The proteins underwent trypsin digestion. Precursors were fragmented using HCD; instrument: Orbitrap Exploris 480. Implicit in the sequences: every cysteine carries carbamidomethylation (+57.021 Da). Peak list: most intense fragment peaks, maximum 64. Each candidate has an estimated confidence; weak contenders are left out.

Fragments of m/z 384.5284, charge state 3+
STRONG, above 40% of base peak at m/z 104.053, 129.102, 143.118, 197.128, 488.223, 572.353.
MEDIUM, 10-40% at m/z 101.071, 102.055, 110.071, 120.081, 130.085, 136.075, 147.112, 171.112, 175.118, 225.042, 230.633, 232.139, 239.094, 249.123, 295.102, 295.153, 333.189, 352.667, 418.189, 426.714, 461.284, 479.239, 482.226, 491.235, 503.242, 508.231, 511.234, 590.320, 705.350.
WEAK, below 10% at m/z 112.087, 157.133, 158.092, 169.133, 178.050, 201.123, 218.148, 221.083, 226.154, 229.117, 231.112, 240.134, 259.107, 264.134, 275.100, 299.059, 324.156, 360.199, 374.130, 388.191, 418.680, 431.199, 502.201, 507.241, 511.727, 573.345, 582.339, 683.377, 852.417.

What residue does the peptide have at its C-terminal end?
R, arginine.

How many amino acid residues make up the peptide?
Length: 10 residues.

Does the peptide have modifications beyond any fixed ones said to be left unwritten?
No, none.

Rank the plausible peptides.
AVEFDEKTGR
Conf.: firm
Other candidates: -

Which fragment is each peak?
y1	175.118
y2	232.139
y3	333.189
y4	461.284
y5	590.320
y6	705.350
y7	852.417
y7++	426.714
y8++	491.235
b2	171.112
y1-NH3	158.092
y8-H2O++	482.226
a2	143.118
immonium E	102.055
immonium R-NH3	112.087
immonium F	120.081